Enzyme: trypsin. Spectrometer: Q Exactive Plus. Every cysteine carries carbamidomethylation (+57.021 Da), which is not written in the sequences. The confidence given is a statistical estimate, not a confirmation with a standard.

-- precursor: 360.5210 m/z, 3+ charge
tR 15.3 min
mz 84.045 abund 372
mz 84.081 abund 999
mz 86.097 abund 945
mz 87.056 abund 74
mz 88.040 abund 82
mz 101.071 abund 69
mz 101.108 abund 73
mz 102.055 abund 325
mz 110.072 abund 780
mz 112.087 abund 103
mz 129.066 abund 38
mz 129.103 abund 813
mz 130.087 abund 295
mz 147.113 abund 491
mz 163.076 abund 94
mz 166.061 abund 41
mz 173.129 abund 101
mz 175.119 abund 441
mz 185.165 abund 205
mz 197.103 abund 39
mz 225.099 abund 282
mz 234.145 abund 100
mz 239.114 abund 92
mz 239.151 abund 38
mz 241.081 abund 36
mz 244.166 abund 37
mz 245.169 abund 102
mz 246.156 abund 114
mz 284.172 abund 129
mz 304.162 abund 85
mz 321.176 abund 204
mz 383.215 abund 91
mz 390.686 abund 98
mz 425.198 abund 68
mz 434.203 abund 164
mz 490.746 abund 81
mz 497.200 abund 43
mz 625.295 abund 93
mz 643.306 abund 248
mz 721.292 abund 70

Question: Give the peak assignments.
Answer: y1 +K at 147.113; y2 +H at 284.172; y5 +TEE at 643.306; y6^2 +H at 390.686; y7^2 +S at 434.203; y8^2 +L at 490.746; y1-H2O at 129.103; y1-NH3 at 130.087; y5-H2O at 625.295; y7-H2O^2 at 425.198; a2 at 185.165; internal SH-CO at 197.103; internal SH at 225.099; internal HT at 239.114; internal HTEE at 497.200; imm E-H2O at 84.045; imm K-NH3 at 84.081; imm L/I at 86.097; imm K at 101.108; imm E at 102.055; imm H at 110.072

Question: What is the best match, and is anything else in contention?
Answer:
1) VLSHTEEHK (99%)

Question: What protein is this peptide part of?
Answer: Very-long-chain (3R)-3-hydroxyacyl-CoA dehydratase 2 (Hacd2, Q9D3B1), residues 243 to 251.